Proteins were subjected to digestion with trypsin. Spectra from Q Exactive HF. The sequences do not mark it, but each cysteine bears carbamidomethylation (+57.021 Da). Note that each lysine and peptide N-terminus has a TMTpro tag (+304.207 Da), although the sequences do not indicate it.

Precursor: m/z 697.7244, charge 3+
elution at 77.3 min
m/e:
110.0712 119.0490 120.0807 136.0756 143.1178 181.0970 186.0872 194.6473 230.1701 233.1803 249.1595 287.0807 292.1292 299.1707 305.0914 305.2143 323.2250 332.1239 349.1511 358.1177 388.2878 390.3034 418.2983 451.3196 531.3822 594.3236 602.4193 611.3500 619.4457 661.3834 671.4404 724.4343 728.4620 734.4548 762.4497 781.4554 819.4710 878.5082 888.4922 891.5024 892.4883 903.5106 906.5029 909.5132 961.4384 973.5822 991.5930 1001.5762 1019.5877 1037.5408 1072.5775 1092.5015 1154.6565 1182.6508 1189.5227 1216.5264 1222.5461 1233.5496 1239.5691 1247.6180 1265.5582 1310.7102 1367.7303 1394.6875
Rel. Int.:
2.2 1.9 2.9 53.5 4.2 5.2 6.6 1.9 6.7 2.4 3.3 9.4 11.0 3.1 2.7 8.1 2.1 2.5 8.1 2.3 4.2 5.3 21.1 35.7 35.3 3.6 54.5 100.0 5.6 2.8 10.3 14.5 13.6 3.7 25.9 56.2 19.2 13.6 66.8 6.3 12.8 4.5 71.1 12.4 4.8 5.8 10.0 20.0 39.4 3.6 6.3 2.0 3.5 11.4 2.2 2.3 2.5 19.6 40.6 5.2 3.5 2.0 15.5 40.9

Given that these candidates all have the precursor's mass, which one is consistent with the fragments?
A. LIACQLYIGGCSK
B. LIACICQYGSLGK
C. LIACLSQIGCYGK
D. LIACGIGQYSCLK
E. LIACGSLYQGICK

E
Looking at matched b and y ions, we get 5 for A, 5 for B, 5 for C, 8 for D and 16 for E.

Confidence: 99%
Ions assigned: 451.3196 (y(1)) | 611.3500 (y(2)) | 724.4343 (y(3)) | 781.4554 (y(4)) | 909.5132 (y(5)) | 1072.5775 (y(6)) | 418.2983 (b(1)) | 531.3822 (b(2)) | 602.4193 (b(3)) | 762.4497 (b(4)) | 819.4710 (b(5)) | 906.5029 (b(6)) | 1019.5877 (b(7)) | 1182.6508 (b(8)) | 1310.7102 (b(9)) | 1367.7303 (b(10)) | 594.3236 (y(2)-NH3) | 892.4883 (y(5)-NH3) | 888.4922 (b(6)-H2O) | 1001.5762 (b(7)-H2O) | 390.3034 (a(1)) | 734.4548 (a(4)) | 878.5082 (a(6)) | 991.5930 (a(7)) | 1154.6565 (a(8)) | 186.0872 (internal QG) | 287.0807 (internal CGS-H2O) | 292.1292 (internal YQ) | 299.1707 (internal QGI) | 305.0914 (internal CGS) | 349.1511 (internal YQG) | 136.0756 (immonium Y) | 305.2143 (intact tag)